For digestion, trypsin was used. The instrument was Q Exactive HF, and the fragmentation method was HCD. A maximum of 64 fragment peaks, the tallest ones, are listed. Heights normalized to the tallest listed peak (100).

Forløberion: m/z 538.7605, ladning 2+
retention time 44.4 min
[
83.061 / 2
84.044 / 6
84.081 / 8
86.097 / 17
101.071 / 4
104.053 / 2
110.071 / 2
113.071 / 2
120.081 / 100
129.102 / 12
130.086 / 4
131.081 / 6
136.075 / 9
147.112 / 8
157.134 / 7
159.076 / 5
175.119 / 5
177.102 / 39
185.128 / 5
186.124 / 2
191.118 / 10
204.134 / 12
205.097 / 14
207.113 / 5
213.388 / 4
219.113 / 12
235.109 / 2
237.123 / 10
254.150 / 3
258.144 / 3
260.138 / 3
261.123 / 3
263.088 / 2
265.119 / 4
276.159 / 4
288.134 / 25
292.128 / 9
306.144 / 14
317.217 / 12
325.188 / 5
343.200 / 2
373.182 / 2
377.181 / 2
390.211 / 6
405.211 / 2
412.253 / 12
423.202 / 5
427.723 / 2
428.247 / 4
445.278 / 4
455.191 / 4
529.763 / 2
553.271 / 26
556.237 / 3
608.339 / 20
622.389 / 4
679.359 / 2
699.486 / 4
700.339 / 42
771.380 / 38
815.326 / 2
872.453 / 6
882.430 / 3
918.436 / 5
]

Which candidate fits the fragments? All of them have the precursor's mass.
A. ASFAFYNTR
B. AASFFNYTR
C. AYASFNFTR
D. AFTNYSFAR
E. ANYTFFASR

(A)
Compare the matched b and y ions: 8 for A, 4 for B, 4 for C, 2 for D and 1 for E.

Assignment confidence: 0.99
Explained peaks: 175.12: y1; 390.21: y3; 553.27: y4; 700.34: y5; 771.38: y6; 159.08: b2; 306.14: b3; 377.18: b4; 373.18: y3-NH3; 288.13: b3-H2O; 131.08: a2; 191.12: internal-FA-CO; 207.11: internal-SF-CO; 219.11: internal-FA; 235.11: internal-SF; 120.08: immonium F; 136.08: immonium Y